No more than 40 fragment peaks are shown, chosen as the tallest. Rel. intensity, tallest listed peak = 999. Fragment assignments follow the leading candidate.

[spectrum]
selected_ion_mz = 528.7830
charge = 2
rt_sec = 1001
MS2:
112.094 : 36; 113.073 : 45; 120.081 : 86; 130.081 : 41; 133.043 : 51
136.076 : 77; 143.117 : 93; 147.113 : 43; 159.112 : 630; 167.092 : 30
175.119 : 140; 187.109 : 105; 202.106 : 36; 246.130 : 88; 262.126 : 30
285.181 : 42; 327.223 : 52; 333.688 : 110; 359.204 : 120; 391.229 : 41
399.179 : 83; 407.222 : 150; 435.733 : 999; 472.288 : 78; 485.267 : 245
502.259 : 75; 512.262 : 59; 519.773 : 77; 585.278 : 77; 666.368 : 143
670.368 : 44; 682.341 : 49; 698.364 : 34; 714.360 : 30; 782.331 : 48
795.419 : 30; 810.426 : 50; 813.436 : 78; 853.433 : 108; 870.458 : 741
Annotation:
435.733 y7++
870.458 y7+
159.112 a2+
485.267 y8++
407.222 y6++
666.368 y5+
175.119 y1+
359.204 y3+
333.688 y5++
853.433 y7-NH3+
187.109 b2+
120.081 F immonium
399.179 int(GFH(+57.02))
813.436 y6+
472.288 y4+
585.278 b5+
519.773 parent-H2O++
512.262 int(GFH(+57.02)L)
670.368 a6+
698.364 b6+
795.419 b7+
Candidate sequences: {"SVGFH(+57.02)LPSR": "90%"}
Mods: carbamidomethylation on H5
Calculated monoisotopic mass: 1055.5512 Da
Precursor mass error: +0.2 ppm
Backbone bonds with an ion: 8 of 8
Protein match: Apolipoprotein B-100 (APOB, P04114)
Position in protein: 1325-1333
Order taken from the database: none

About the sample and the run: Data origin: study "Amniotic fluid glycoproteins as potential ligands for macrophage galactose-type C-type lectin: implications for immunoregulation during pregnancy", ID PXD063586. Organism(s): Homo sapiens. Digested with trypsin. Instrument | Orbitrap Exploris 480.